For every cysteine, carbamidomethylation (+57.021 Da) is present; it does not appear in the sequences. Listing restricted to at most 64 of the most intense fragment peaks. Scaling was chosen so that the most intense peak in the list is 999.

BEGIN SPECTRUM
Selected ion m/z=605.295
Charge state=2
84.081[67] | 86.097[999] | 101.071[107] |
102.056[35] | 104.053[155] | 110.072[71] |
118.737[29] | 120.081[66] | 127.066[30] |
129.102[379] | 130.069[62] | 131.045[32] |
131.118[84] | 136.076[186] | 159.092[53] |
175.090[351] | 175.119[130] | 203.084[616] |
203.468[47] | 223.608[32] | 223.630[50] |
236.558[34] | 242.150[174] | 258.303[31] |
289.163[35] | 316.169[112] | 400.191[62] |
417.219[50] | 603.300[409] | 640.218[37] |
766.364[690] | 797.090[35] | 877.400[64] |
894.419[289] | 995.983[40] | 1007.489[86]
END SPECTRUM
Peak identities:
y1+ +R	175.119
y2+ +N	289.163
y3+ +Q	417.219
y4+ +W	603.300
y5+ +Y	766.364
y6+ +Q	894.419
b2+ +MA	203.084
b3+ +L	316.169
y3-NH3+	400.191
y6-NH3+	877.400
a2+	175.090
internal LQ	242.150
immonium L/I	86.097
immonium Q	101.071
immonium M	104.053
immonium Y	136.076
immonium W	159.092
Candidates:
1. MALQYWQNR	99%
Monoisotopic mass: 1208.5761 Da
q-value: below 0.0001
Species: Nitrososphaera viennensis

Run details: The sample is from Nitrososphaera viennensis EN76. Sample details: strain: EN76; material: cells; treatment: copper limitation (TETA chelator); time: 13 days; extract: TRIzol protein extract. The peptides come from proteins digested with trypsin. These spectra were measured on Q Exactive Plus. Note that fragments of known charge are reported as if singly charged.